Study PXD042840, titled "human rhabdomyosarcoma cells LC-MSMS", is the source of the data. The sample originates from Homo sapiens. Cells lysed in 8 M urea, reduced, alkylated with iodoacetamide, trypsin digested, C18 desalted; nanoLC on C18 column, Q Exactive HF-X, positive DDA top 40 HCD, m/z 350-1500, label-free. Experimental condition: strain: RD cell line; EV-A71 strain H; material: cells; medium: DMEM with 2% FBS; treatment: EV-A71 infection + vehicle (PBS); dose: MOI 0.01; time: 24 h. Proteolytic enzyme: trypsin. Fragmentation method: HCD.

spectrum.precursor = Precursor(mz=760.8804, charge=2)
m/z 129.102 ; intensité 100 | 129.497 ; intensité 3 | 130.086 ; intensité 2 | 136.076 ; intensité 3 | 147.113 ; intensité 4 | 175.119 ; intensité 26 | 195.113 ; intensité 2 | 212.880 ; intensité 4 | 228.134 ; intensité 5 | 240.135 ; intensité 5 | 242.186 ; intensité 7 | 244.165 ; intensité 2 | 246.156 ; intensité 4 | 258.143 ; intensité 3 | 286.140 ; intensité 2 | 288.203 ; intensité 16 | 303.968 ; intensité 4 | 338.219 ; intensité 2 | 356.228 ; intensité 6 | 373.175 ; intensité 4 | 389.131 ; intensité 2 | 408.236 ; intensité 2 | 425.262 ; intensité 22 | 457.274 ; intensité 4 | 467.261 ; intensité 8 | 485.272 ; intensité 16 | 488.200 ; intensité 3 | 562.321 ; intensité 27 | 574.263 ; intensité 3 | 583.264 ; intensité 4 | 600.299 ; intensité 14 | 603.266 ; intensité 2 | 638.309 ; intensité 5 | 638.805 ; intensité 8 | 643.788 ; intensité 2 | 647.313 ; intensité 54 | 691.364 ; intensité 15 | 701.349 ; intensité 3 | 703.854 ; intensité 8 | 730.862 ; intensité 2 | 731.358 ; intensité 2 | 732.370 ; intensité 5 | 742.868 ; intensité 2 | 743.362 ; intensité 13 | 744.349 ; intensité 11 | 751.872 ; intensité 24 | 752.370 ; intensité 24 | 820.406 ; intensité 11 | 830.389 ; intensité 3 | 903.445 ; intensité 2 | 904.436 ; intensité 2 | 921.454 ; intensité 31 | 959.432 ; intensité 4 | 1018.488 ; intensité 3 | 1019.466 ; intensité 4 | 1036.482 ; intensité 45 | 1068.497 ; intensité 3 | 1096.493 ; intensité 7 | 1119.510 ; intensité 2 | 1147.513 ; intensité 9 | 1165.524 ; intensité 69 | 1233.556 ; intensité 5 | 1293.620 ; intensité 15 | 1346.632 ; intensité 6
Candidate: GGIKEDTEEHHLR
Estimated confidence: very strong, 99%
Next best: none
Calculated mass: 1519.7379 Da
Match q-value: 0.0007
Neutral mass: 1519.746 Da
Termini: one end was not made by the enzyme
Order not fixed by the main ion series: none
Marked peaks: y1 +R 175.119, y2 +L 288.203, y3 +H 425.262, y4 +H 562.321, y5 +E 691.364, y6 +E 820.406, y7 +T 921.454, y8 +D 1036.482, y9 +E 1165.524, y9^2 583.264, y10 +K 1293.620, y10^2 647.313, y11^2 +I 703.854, y12^2 +G 732.370, b3 +GGI 228.134, b4 +K 356.228, b5 +E 485.272, b6 +D 600.299, b7 +T 701.349, b8 +E 830.389, b9 +E 959.432, b10 +H 1096.493, b11 +H 1233.556, b12 +L 1346.632, y3-NH3 408.236, y7-H2O 903.445, y7-NH3 904.436, y9-H2O 1147.513, y9-H2O^2 574.263, y10-H2O^2 638.309, y10-NH3^2 638.805, b4-H2O 338.219, b5-H2O 467.261, a5 457.274, a10 1068.497, precursor-H2O^2 751.872, precursor-NH3^2 752.370, int. KE-H2O 240.135, int. IK 242.186, int. KE 258.143